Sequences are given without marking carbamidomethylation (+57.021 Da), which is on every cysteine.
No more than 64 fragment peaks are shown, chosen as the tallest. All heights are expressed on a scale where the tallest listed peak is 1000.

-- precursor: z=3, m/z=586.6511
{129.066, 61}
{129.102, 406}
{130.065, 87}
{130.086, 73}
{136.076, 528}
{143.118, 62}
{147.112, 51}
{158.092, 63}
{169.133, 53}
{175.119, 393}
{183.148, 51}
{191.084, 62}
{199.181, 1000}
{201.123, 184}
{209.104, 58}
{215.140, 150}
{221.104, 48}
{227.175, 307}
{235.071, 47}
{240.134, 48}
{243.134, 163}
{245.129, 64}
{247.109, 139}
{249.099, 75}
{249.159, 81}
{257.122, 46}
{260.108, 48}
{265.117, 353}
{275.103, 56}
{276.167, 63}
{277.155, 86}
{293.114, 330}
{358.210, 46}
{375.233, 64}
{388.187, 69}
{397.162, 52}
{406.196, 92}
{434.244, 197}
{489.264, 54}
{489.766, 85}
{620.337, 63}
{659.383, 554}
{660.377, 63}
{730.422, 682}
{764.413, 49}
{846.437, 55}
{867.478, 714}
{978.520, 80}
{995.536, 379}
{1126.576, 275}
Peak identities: y1 +R = 175.12, y2 +T = 276.17, y3 +V = 375.23, y6 +GQV = 659.38, y7 +A = 730.42, y8 +H = 867.48, y8 2+ = 434.24, y9 +Q = 995.54, y10 +M = 1126.58, y11 2+ +L = 620.34, b2 +LL = 227.18, y1-NH3 = 158.09, y3-NH3 = 358.21, y9-NH3 = 978.52, y9-H2O 2+ = 489.26, a2 = 199.18, int(AG) = 129.07, int(VT) = 201.12, int(HA) = 209.10, int(LE-CO) = 215.14, int(LE) = 243.13, int(YL-CO) = 249.16, int(AGQ) = 257.12, int(MQ) = 260.11, int(EY-CO) = 265.12, int(EY-H2O) = 275.10, int(YL) = 277.16, int(EY) = 293.11, int(LEY-H2O) = 388.19, int(MQH) = 397.16, int(LEY) = 406.20, imm Y = 136.08
Putative IDs: {"LLEYLMQHAGQVVTR": "99%"}
Mods: none | Formula: C78H128N22O22S | Theoretical neutral mass: 1756.9294 Da | Precursor mass error: +1.2 ppm | Bonds covered: 10 of 14

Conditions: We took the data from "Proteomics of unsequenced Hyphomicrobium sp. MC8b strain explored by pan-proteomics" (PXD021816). Sample: Hyphomicrobium sp. MC8b. Sample conditions: strain: MC8b; material: cells; medium: mineral minimal medium; time: exponential phase; genome: PRJEB40967. The digest was prepared with trypsin. Instrument used: Q Exactive HF.